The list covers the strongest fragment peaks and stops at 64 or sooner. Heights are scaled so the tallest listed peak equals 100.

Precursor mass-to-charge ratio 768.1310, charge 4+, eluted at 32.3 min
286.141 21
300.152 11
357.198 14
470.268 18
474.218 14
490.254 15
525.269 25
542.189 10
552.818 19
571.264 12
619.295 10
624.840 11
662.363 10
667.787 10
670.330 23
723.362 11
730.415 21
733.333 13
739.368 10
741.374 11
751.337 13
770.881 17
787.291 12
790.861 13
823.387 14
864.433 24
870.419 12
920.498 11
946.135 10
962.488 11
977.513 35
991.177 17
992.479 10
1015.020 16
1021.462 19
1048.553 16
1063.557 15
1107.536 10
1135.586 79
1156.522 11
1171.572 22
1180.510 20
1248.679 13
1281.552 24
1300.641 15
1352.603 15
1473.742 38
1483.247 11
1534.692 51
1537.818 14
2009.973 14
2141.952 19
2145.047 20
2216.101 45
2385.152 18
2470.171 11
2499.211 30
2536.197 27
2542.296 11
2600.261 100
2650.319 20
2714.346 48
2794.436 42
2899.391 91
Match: VADALTNAVAHVDDM[Oxidation]PNALSALSDLH[Carbamidomethyl]AHK, long shot, 15% / VADALTNAVAHVDDM[Oxidation]PNALSALSDLHAH[Carbamidomethyl]K, long shot, 15% / something unlisted, likely, 70%
The fragments leave the site open.
Neutral mass: 3068.495 Da
Peak labels, taking the likeliest candidate:
m/z 662.363: y5
m/z 864.433: y7 +SD
m/z 977.513: y8 +L
m/z 1048.553: y9 +A
m/z 1135.586: y10 +S
m/z 1248.679: y11 +L
m/z 624.840: y11^2+
m/z 2385.152: y22
m/z 2499.211: y23 +N
m/z 2600.261: y24 +T
m/z 1300.641: y24^2+
m/z 2899.391: y27 +DAL
m/z 286.141: b3 +VAD
m/z 470.268: b5 +AL
m/z 1063.557: b11
m/z 739.368: b8-NH3

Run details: Species sampled: Homo sapiens. Proteins were subjected to digestion with trypsin. Instrument | maXis.